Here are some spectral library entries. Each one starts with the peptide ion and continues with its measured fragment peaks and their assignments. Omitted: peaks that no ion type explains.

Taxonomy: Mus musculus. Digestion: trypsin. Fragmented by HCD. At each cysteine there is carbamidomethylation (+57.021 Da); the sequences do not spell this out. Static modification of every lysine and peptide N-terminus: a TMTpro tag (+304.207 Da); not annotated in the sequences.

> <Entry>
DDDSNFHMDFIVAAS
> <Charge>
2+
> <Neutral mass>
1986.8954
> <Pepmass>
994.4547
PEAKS
- 120.081 = 19.4% Imm-F
- 384.133 = 7.9% int HMD
- 394.143 = 3.1% int MDF
- 420.241 = 6.0% b1
- 531.201 = 5.4% int FHMD
- 535.268 = 7.8% b2
- 568.253 = 34.7% b7++
- 568.754 = 38.5% b7++ M+1
- 633.773 = 13.7% b8++
- 634.274 = 18.6% b8++ M+1
- 650.295 = 16.0% b3
- 682.280 = 3.8% b9-H2O++
- 682.780 = 8.3% b9-NH3++
- 691.286 = 100.0% b9++
- 737.327 = 4.3% b4
- 755.816 = 2.3% b10-H2O++
- 764.820 = 53.8% b10++
- 821.362 = 18.3% b11++
- 823.375 = 2.6% a5
- 851.370 = 30.2% b5
- 862.391 = 3.4% b12-NH3++
- 870.898 = 6.3% b12++
- 970.443 = 13.1% a6
- 998.438 = 52.6% b6
- 1135.497 = 6.2% b7
- 1136.500 = 7.6% b7 M+1
Confidence: very high, 99%

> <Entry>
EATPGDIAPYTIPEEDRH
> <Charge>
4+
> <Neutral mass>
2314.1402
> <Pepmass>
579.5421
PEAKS
- 136.076 = 6.0% Imm-Y
- 155.081 = 2.8% int PG
- 156.077 = 3.8% y1
- 199.108 = 2.7% int TP
- 233.128 = 11.8% int PY-CO
- 261.123 = 8.5% int PY
- 270.108 = 31.0% int PGD
- 312.178 = 6.1% y2
- 344.160 = 16.0% int PYT-H2O
- 362.171 = 12.9% int PYT
- 383.192 = 4.7% int PGDI
- 391.675 = 27.0% y6++
- 419.535 = 3.6% y10+++
- 427.205 = 3.9% y3
- 434.257 = 16.8% b1
- 454.230 = 13.5% int PGDIA
- 475.255 = 3.1% int PYTI
- 477.299 = 2.8% a2
- 505.294 = 35.7% b2
- 556.247 = 6.3% y4
- 588.331 = 11.1% b3-H2O
- 606.341 = 63.5% b3
- 619.793 = 2.0% y10-H2O++
- 627.273 = 3.8% int PEEDR
- 628.799 = 9.4% y10++
- 664.317 = 3.7% y11++
- 685.290 = 6.5% y5
- 764.332 = 2.0% y6-H2O
- 782.341 = 100.0% y6
- 855.410 = 2.8% y15++
- 855.911 = 3.5% y15++ M+1
- 875.443 = 28.1% b6
- 895.427 = 8.2% y7
- 988.526 = 3.0% b7
- 996.474 = 11.9% y8
- 1041.553 = 2.9% b8-H2O
- 1059.564 = 6.6% b8
- 1159.537 = 4.4% y9
- 1256.591 = 16.1% y10
- 1327.630 = 2.7% y11
Confidence: very high, 99%

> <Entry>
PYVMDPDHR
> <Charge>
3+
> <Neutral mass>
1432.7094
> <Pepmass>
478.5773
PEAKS
- 136.076 = 3.7% Imm-Y
- 156.593 = 2.3% y2++
- 158.093 = 1.1% y1-NH3
- 175.119 = 16.0% y1
- 185.092 = 1.4% int DP-CO
- 213.087 = 2.7% int DP
- 219.080 = 2.4% int MD-CO
- 247.075 = 6.9% int MD
- 253.627 = 2.4% y4-H2O++
- 262.633 = 23.8% y4++
- 294.168 = 3.8% y2-H2O
- 295.152 = 2.4% y2-NH3
- 305.214 = 21.8% intact tag
- 312.178 = 80.5% y2
- 320.146 = 3.8% y5++
- 346.143 = 2.0% int VMD
- 350.146 = 1.2% int PDH
- 385.667 = 2.3% y6++
- 427.205 = 5.5% y3
- 506.248 = 3.0% y4-H2O
- 507.230 = 2.6% y4-NH3
- 524.257 = 70.5% y4
- 537.336 = 20.7% a2
- 565.330 = 100.0% b2
- 636.405 = 11.3% a3
- 639.285 = 18.0% y5
- 664.399 = 57.4% b3
- 770.325 = 26.3% y6
- 795.441 = 4.0% b4
- 869.394 = 4.5% y7
- 910.468 = 8.9% b5
- 1032.458 = 1.4% y8
Confidence: very high, 99%

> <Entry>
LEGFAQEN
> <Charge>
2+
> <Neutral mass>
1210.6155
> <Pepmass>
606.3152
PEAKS
- 120.081 = 90.8% Imm-F
- 244.093 = 34.2% y2-H2O
- 262.103 = 6.6% y2
- 305.214 = 7.3% intact tag
- 372.152 = 8.1% y3-H2O
- 373.137 = 3.4% y3-NH3
- 390.303 = 4.7% a1
- 418.299 = 14.1% b1
- 547.342 = 16.5% b2
- 604.363 = 49.1% b3
- 723.437 = 24.8% a4
- 733.421 = 4.1% b4-H2O
- 751.431 = 100.0% b4
- 794.473 = 6.0% a5
- 822.468 = 59.6% b5
- 922.532 = 7.0% a6
- 950.527 = 34.0% b6
- 1079.568 = 7.2% b7
Confidence: very high, 99%

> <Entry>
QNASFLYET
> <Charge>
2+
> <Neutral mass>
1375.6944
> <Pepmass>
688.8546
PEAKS
- 120.066 = 6.3% y1
- 120.081 = 60.6% Imm-F
- 136.076 = 70.3% Imm-Y
- 231.097 = 28.8% y2-H2O
- 233.165 = 3.1% int FL-CO
- 249.108 = 3.3% y2
- 249.160 = 8.9% int LY-CO
- 261.159 = 2.2% int FL
- 265.118 = 14.3% int YE-CO
- 277.155 = 4.9% int LY
- 293.113 = 20.9% int YE
- 394.160 = 11.9% y3-H2O
- 406.197 = 2.5% int LYE
- 412.172 = 1.9% y3
- 433.273 = 11.3% b1
- 507.245 = 1.5% y4-H2O
- 547.316 = 14.2% b2
- 590.356 = 3.1% a3
- 618.353 = 18.3% b3
- 677.390 = 3.1% a4
- 705.385 = 48.3% b4
- 824.458 = 15.5% a5
- 834.442 = 17.5% b5-H2O
- 835.428 = 3.0% b5-NH3
- 852.453 = 100.0% b5
- 937.543 = 8.2% a6
- 948.511 = 2.4% b6-NH3
- 965.537 = 77.9% b6
- 1100.605 = 4.2% a7
- 1128.600 = 12.6% b7
Confidence: very high, 99%